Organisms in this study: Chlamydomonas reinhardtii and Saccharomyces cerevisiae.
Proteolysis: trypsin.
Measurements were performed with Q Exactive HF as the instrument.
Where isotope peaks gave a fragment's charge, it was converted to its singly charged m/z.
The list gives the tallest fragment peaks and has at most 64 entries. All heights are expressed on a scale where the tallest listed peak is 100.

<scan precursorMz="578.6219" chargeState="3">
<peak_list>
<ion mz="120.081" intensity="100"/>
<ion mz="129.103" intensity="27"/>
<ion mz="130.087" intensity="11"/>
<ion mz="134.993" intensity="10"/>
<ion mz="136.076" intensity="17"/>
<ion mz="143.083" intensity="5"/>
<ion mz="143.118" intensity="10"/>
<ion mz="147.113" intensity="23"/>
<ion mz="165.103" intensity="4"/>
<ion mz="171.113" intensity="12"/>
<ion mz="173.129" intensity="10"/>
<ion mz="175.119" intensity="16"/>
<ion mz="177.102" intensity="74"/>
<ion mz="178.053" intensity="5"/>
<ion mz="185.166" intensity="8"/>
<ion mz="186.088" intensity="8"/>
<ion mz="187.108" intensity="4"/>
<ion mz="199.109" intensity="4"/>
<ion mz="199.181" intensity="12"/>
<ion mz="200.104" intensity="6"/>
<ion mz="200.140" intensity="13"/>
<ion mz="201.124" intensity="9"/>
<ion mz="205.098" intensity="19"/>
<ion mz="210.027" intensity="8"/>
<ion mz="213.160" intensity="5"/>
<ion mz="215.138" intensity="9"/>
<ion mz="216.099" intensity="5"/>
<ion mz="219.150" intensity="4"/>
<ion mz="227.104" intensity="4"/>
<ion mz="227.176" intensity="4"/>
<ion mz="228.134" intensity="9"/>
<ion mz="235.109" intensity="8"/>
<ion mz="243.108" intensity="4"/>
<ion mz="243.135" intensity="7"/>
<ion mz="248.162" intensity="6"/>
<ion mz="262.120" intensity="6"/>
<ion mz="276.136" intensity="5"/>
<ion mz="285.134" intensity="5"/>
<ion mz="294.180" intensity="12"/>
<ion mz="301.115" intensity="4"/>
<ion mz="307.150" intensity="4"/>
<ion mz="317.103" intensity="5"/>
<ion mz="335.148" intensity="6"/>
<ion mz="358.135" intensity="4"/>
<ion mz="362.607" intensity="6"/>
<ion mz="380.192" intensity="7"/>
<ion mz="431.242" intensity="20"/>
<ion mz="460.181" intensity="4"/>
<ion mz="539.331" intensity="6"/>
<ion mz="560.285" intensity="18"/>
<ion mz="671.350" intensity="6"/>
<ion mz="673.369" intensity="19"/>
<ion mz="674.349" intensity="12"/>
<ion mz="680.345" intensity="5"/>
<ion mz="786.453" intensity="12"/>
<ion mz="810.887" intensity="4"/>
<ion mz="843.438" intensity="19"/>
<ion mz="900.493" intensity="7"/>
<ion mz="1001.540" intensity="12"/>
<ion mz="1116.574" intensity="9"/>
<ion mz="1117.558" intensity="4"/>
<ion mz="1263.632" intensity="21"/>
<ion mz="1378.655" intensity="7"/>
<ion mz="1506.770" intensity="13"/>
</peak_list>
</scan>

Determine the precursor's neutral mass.
1732.844 Da [(m/z − 1.00728) × 3].

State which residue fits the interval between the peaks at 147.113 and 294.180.
Taking the difference yields 147.067, in agreement with phenylalanine (F), residue mass 147.068.

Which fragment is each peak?
immonium F 120.081, y1-H2O 129.103, y1-NH3 130.087, a2 143.118, y1 147.113, b2 171.113, internal-GQ 186.088, internal-LL-CO 199.181, a3 200.140, internal-LE-CO 215.138, internal-TN 216.099, internal-LL 227.176, b3 228.134, internal-GGQ 243.108, internal-LE 243.135, internal-HF 285.134, y2 294.180, internal-GQD 301.115, internal-GGQD 358.135, internal-LEH 380.192, y3 431.242, y4 560.285, y5 673.369, y6 786.453, y14++ 810.887, y7 900.493, y8 1001.540, y9 1116.574, y10 1263.632, y11 1378.655

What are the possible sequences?
LGGQDFDTNLLEHFK [very high, 99%]

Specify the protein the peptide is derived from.
Ribosome-associated molecular chaperone SSB2 (SSB2, P40150, Saccharomyces cerevisiae), residues 231 to 245 (not unique: other genes encoding it, 1).